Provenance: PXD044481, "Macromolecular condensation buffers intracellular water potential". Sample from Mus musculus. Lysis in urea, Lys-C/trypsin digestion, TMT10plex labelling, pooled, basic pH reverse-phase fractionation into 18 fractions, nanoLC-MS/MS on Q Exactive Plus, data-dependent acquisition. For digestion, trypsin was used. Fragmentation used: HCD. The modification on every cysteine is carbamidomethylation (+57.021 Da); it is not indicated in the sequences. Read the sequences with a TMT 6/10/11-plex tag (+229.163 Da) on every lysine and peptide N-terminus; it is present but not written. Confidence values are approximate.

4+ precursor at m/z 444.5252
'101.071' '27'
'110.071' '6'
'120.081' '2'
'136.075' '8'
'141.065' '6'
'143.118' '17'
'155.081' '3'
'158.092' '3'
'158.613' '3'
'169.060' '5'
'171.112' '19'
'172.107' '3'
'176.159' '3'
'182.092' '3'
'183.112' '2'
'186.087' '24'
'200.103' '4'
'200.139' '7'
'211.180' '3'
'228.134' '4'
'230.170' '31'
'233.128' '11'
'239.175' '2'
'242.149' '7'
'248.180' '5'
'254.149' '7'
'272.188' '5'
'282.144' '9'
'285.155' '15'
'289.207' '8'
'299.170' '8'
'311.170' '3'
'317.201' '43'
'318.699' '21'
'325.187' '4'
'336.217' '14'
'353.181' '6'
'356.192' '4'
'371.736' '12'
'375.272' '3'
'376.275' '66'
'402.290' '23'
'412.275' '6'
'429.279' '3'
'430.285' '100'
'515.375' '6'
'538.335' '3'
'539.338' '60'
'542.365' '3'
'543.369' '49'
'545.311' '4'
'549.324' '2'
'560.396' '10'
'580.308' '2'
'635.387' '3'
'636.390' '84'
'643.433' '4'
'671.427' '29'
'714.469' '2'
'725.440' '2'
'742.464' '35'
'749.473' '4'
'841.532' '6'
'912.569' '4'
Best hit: SLLQAVANLPYK - almost certain
Mods: only the fixed ones
Formula: C77[13C]8H141N17[15N]2O21
Theoretical neutral mass: 1774.0759 Da
Mass error: -2.3 ppm
Share of listed intensity explained: 84%
Cleavages seen: 11 of 11
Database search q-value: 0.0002
Measured neutral mass: 1774.072 Da
Stretches of unproven order: none
Assignments:
376.275	y1
539.338	y2
636.390	y3
318.699	y3 2+
749.473	y4
317.201	b1
430.285	b2
543.369	b3
671.427	b4
742.464	b5
841.532	b6
912.569	b7
412.275	b2-H2O
725.440	b5-NH3
289.207	a1
402.290	a2
515.375	a3
643.433	a4
714.469	a5
143.118	internal-AV-CO
158.092	internal-AN-CO
171.112	internal-AV
172.107	internal-QA-CO
186.087	internal-AN
200.103	internal-QA
200.139	internal-NL-CO
228.134	internal-NL
242.149	internal-LQ
285.155	internal-VAN
299.170	internal-QAV
325.187	internal-NLP
356.192	internal-AVAN
101.071	imm(Q)
136.075	imm(Y)
230.170	tag ion